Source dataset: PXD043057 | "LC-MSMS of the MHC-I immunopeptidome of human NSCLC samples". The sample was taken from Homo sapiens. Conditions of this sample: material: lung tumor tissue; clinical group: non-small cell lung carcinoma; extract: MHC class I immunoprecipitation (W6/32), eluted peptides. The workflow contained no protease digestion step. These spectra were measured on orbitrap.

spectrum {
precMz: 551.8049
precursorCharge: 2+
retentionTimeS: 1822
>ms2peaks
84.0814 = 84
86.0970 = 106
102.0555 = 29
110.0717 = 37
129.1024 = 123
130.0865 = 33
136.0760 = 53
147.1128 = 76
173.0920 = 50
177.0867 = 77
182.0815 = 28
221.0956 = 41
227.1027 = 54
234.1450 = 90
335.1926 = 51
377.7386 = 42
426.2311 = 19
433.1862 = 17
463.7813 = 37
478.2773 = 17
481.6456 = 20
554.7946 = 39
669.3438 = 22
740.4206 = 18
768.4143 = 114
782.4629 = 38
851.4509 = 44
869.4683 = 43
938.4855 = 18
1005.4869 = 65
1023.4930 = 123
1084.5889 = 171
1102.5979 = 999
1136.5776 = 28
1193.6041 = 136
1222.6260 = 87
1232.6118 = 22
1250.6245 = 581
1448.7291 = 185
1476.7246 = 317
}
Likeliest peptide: HRDIFVTSK
P(correct): 0.99
Chemical formula: C49H79N15O14
Monoisotopic mass: 1101.5931 Da
Mass error: +2.0 ppm
Share of listed intensity explained: 45%
Backbone bonds with an ion: 4 of 8
Measured neutral mass: 1101.595 Da
Order not fixed by the main ion series: H1-F5
Assigned peaks: y1 147.1128, y2 234.1450, y3 335.1926, b5 669.3438, b6 768.4143, b7 869.4683, y1-H2O 129.1024, y1-NH3 130.0865, b7-H2O 851.4509, b7-H2O^2 426.2311, b8-H2O 938.4855, a6 740.4206, prec 1102.5979, imm(K-NH3) 84.0814, imm(L/I) 86.0970, imm(H) 110.0717